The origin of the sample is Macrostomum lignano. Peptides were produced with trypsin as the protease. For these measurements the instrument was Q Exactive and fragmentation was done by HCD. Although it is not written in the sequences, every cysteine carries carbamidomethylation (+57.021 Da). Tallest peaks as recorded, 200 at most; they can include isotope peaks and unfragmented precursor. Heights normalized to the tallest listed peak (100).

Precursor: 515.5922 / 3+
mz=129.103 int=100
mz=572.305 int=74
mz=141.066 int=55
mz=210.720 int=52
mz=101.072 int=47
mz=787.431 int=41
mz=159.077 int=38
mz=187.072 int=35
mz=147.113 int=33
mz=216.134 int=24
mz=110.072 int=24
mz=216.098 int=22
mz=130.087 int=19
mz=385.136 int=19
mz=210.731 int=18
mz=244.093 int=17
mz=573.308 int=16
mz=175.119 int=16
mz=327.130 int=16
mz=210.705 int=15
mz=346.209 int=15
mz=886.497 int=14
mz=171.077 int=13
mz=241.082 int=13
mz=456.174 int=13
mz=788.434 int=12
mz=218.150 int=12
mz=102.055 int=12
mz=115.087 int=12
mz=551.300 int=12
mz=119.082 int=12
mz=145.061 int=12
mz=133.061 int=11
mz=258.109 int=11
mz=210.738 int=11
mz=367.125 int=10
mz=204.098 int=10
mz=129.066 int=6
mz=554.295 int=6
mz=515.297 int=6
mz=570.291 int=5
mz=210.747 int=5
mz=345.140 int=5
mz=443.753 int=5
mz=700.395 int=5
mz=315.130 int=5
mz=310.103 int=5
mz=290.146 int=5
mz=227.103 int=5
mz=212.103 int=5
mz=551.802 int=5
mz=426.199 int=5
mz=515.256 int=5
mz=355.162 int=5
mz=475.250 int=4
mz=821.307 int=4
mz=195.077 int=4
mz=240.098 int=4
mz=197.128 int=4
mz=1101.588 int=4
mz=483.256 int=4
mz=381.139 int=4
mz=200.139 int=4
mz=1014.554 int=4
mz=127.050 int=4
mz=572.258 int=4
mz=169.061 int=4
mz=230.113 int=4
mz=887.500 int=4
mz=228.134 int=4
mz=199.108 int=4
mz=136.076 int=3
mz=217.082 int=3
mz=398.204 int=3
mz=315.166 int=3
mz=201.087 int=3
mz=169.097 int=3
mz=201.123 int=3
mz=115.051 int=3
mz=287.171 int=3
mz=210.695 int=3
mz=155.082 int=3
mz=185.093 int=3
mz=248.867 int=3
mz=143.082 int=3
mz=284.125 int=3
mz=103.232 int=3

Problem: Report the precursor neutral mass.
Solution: Applying (m/z − 1.00728) × 3 yields 1543.755 Da.

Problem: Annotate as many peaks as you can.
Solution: y1 (147.11); y2 (218.15); y4 (346.21); y5 (475.25); y6 (572.31); y7 (700.40); y8 (787.43); y9 (886.50); y9++ (443.75); y11 (1014.55); y12 (1101.59); y12++ (551.30); b2 (187.07); b3 (315.13); y1-H2O (129.10); y1-NH3 (130.09); y2-H2O (200.14); y2-NH3 (201.12); y6-H2O (554.30); b2-H2O (169.06); a2 (159.08); internal SGA (216.10); internal GAV (228.13); internal EGA-H2O (240.10); internal EGA (258.11); internal PEG (284.13); internal SGAV (315.17); internal QES-H2O (327.13); internal QES (345.14); internal PEGA (355.16); internal PEGAA (426.20); imm Q (101.07); imm E (102.06); y12++ isotope (551.80); y6 isotope (573.31); y8 isotope (788.43); y9 isotope (887.50)

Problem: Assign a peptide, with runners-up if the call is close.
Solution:
1) ADQESGAVSKPEGAAK	very strong, 99%

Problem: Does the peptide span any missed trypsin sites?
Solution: No, none.

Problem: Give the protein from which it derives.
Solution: Calponin-homology (CH) domain-containing protein (A0A1I8GY79), residues 2469 to 2484 (other genes whose proteins hold it: 6).

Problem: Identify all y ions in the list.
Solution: y1, y2, y4, y5, y6, y7, y8, y9, y11 and y12.